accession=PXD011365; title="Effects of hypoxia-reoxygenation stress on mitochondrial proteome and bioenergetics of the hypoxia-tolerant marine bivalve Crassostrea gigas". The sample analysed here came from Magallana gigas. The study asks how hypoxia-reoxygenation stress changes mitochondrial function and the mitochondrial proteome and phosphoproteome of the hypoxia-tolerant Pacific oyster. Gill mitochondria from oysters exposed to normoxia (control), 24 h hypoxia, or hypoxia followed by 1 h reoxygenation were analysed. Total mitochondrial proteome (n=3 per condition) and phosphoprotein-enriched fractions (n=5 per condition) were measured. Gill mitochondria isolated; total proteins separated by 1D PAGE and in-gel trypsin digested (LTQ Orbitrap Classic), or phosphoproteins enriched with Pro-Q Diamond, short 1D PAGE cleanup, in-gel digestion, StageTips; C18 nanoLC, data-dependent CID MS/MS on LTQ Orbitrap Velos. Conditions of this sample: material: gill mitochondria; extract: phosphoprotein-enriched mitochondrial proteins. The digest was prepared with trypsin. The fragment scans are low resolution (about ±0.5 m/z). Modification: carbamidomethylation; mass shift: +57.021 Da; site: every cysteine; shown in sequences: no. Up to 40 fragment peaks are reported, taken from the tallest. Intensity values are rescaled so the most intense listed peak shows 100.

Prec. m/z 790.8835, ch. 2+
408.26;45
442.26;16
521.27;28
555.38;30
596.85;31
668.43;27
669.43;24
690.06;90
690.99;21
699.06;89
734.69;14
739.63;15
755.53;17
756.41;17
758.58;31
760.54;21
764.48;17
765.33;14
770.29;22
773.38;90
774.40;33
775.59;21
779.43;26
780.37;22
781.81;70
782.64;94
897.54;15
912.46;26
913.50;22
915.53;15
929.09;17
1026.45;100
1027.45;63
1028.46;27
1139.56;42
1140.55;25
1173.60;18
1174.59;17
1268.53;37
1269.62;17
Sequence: LAQEINDEFLTCK
Chance of being right: 99%
Other contenders: n/a
PTMs: only the fixed ones; Bond coverage: 9 of 12
Ion assignments: y8 = 1026.45 | y11++ = 699.06 | prec-H2O++ = 781.81 | y8 iso1 = 1027.45 | y3 = 408.26 | y9 = 1139.56 | y10 = 1268.53 | b5 = 555.38 | y4 = 521.27 | y5 = 668.43 | y7 = 912.46 | y6-H2O = 779.43 | y9 iso1 = 1140.55 | b6 = 669.43 | b8 = 913.50 | b10 = 1173.60 | b10 iso1 = 1174.59 | y10 iso1 = 1269.62 | b4 = 442.26 | y12++ = 734.69